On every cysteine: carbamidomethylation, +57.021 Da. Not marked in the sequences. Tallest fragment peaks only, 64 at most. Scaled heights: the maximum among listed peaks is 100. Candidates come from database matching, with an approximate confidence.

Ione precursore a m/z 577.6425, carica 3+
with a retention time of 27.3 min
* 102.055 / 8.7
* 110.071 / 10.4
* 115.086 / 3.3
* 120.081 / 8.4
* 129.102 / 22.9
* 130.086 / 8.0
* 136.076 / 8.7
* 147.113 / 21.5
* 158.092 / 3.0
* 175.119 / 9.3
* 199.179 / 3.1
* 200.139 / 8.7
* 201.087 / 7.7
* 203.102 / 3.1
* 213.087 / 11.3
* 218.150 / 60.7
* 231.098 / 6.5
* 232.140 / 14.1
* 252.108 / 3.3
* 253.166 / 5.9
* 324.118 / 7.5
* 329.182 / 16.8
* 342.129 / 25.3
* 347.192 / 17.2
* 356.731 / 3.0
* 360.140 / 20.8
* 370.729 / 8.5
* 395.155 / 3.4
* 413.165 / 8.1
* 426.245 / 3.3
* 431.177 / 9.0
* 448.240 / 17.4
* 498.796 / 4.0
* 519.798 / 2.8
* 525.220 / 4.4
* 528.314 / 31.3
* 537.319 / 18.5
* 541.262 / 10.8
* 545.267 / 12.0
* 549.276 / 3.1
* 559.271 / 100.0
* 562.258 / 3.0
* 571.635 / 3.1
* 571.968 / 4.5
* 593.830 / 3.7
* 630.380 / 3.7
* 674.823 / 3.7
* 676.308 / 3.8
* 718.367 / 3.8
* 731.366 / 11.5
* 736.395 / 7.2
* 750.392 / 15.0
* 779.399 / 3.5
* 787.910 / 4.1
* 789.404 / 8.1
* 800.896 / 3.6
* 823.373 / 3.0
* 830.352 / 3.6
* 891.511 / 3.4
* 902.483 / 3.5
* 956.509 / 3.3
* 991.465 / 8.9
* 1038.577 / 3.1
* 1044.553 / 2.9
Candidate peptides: {"LRLSNRPAFMPSEGR": 0.99}
Formula: C74H123N25O21S; Bond coverage: 8 of 14; Measured neutral mass: 1729.906 Da; Residues whose order the peaks leave open: L1-R2, S4-R6, P7-A8, P11-E13
Identified fragments: b9++ at 528.314; b13++ at 750.392; y2 at 232.140; y5 at 545.267; y13++ at 731.366; y1 at 175.119; y9 at 991.465; imm(E) at 102.055; b6++ at 370.729; imm(F) at 120.081; b2-NH3 at 253.166; prec-NH3+++ at 571.968; y6 at 676.308; b10++ at 593.830; y12++ at 674.823; y14-NH3++ at 800.896; b8-NH3 at 891.511; prec-H2O+++ at 571.635; b9-NH3 at 1038.577; y1-NH3 at 158.092; y7 at 823.373; b9-NH3++ at 519.798

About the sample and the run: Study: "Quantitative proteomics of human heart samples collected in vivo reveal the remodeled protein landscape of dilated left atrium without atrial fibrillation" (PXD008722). The sample material stems from Homo sapiens. Conditions of this sample: material: right atrium biopsy; clinical group: mitral valve regurgitation; fraction: 6. The digesting enzyme was trypsin. The fragmentation method was HCD, and the measurements were made on Q Exactive.